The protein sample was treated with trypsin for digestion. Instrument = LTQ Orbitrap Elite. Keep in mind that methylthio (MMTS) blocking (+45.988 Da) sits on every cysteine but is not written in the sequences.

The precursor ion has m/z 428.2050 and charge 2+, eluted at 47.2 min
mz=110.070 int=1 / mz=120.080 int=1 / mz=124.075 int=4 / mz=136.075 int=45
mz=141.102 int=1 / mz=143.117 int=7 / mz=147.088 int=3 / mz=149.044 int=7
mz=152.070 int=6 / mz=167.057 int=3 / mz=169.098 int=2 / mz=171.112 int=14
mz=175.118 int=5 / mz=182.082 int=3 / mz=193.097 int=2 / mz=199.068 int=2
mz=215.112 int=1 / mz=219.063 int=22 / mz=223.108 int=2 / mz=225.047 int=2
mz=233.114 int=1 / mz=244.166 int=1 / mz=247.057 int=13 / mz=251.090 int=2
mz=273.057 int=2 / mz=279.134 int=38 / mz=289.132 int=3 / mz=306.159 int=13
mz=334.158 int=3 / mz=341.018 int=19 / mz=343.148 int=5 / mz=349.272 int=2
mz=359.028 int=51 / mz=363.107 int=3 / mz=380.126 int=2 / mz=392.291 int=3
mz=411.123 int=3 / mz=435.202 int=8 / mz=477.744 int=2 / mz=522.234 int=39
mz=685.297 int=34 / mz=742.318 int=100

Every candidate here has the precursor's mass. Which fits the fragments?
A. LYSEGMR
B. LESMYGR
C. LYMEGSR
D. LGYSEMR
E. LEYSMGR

It's D: LGYSEMR. Counting the matched b and y ions gives 3 for A, 2 for B, 2 for C, 8 for D and 2 for E.

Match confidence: 99%
Fragment ions: 175.12 y1, 306.16 y2, 435.20 y3, 522.23 y4, 685.30 y5, 343.15 y5++, 742.32 y6, 171.11 b2, 289.13 y2-NH3, 143.12 a2, 136.08 imm Y